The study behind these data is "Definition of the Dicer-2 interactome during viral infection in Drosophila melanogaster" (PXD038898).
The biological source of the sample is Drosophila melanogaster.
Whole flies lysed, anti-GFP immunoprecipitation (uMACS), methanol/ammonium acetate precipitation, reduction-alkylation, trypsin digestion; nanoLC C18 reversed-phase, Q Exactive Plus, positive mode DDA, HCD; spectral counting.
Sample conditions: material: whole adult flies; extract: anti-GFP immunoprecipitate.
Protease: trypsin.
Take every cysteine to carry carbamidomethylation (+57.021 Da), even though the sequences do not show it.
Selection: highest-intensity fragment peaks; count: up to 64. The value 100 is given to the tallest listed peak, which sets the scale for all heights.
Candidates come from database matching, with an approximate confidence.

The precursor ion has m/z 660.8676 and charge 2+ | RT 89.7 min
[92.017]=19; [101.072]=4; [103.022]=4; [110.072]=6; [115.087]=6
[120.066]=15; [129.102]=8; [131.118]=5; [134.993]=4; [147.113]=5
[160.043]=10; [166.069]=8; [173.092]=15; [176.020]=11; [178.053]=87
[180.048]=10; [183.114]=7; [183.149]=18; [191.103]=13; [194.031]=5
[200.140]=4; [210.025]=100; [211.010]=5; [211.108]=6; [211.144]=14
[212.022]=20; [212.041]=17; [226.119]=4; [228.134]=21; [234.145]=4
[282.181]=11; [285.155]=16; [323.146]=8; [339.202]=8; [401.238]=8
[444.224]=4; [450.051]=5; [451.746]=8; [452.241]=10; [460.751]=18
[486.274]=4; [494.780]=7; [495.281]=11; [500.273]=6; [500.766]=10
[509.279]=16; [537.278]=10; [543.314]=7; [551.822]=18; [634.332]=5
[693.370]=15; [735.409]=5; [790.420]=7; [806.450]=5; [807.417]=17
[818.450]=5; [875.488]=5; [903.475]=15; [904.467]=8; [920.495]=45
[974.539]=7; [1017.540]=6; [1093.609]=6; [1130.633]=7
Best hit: INGVTIHANPLAT [0.99]
Monoisotopic mass: 1319.7197 Da | Mass error: +0.7 ppm | Residues the ladder does not order: I1-N2, V4-H7
Identified fragments: 120.066: y(1), 191.103: y(2), 401.238: y(4), 1093.609: y(11), 228.134: b(2), 285.155: b(3), 735.409: b(7), 806.450: b(8), 920.495: b(9), 460.751: b(9)(2+), 1017.540: b(10), 509.279: b(10)(2+), 1130.633: b(11), 173.092: y(2)-H2O, 818.450: y(8)-H2O, 211.108: b(2)-NH3, 903.475: b(9)-NH3, 451.746: b(9)-H2O(2+), 452.241: b(9)-NH3(2+), 500.273: b(10)-H2O(2+), 500.766: b(10)-NH3(2+), 200.140: a(2), 282.181: PLA internal, 323.146: HAN internal, 110.072: imm(H)